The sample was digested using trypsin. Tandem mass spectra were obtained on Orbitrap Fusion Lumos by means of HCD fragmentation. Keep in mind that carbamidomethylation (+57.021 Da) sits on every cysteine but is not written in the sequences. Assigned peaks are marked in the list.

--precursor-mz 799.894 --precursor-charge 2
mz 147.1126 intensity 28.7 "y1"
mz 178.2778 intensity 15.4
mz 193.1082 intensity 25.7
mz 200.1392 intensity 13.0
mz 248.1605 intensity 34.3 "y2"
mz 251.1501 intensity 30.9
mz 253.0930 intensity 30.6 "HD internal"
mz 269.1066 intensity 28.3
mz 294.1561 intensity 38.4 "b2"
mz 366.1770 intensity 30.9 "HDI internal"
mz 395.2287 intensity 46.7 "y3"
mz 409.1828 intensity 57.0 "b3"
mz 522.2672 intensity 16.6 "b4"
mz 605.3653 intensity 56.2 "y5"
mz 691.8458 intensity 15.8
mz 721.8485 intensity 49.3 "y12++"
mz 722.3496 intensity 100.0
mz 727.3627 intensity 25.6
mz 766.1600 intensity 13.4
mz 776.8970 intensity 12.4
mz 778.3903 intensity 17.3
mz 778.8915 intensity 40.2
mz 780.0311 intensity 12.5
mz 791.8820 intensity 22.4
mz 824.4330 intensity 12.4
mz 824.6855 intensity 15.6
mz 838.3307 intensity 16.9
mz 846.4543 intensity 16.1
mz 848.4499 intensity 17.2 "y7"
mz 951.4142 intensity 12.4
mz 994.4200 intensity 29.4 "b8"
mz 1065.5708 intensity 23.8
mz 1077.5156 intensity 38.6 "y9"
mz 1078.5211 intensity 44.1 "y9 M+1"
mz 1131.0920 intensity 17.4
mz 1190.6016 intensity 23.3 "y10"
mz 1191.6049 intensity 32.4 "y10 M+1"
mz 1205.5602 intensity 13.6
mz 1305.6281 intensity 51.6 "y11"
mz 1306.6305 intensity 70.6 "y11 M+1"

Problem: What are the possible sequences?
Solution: (carb)-IHDINDNEPIFTK
Confidence in the match: 90%
Alternatives: none in contention

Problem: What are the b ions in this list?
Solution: b2, b3, b4 and b8.

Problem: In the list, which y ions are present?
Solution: y1, y2, y3, y5, y7, y9, y10, y11 and y12.

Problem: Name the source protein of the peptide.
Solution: Cadherin-6 (CDH6, P55285, Homo sapiens), residues 149 to 161 (shared; other genes: 1).